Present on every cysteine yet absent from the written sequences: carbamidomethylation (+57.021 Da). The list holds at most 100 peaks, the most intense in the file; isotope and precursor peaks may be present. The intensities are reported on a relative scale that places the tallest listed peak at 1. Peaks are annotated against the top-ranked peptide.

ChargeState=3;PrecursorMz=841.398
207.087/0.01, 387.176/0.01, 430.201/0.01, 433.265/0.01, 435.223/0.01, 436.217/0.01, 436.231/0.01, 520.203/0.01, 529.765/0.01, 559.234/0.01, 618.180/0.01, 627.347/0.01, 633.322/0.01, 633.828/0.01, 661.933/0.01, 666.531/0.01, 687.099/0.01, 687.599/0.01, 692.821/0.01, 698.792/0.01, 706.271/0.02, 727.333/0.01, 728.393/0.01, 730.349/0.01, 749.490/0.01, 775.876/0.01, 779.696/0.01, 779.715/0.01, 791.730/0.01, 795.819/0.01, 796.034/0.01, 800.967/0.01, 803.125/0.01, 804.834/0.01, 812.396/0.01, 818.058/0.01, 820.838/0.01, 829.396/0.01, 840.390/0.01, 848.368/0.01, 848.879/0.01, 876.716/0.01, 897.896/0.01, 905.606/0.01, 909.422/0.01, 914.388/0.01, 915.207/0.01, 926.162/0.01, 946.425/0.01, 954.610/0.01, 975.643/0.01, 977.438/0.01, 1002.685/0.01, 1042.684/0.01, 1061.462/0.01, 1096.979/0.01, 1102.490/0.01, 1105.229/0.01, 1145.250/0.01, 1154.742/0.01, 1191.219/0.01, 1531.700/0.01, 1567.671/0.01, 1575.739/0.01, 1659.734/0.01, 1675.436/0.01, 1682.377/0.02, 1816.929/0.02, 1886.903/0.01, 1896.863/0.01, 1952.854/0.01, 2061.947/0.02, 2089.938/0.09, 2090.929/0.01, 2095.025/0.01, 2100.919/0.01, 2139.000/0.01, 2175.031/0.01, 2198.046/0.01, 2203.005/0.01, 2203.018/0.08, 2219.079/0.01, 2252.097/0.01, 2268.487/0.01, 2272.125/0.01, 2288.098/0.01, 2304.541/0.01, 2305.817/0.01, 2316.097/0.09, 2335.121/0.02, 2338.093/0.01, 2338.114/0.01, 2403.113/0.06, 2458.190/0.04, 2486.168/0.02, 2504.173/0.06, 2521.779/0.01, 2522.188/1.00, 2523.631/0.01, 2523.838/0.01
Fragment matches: 433.265 is y4 | 627.347 is y6 +GH | 728.393 is y7 +T | 1816.929 is y18 | 430.201 is b4 | 559.234 is b5 +E | 706.271 is b6 +M[+15.9949] | 1567.671 is b15 | 848.368 is b16^2+ +Q | 897.896 is b17^2+ +V | 1952.854 is b19 +TG | 2089.938 is b20 +H | 2203.018 is b21 +I | 2316.097 is b22 +I | 2403.113 is b23 +S | 2272.125 is y22-64 | 207.087 is b4-17^2+ | 2252.097 is b22-64 | 2061.947 is a20 | 2175.031 is a21 | 2288.098 is a22 | 2522.188 is prec | 2090.929 is b20 13C
ID: ADDKEM[+15.9949]PAAVVDGHDQVTGHIIST
Estimated probability: 0.60
Neutral mass: 2521.172 Da

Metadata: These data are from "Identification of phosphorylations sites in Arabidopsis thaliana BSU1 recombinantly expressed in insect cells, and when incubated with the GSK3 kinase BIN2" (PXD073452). Organism(s): Arabidopsis thaliana. The study maps in vitro phosphorylation sites of the Arabidopsis phosphatase BSU1 (Kelch domain, phosphatase domain and full-length protein) expressed in baculovirus-infected insect cells. The proteins were analysed alone (control) or after incubation with the GSK3 kinase BIN2 expressed in E. coli, with ATP and MgCl2. enzyme=chymotrypsin.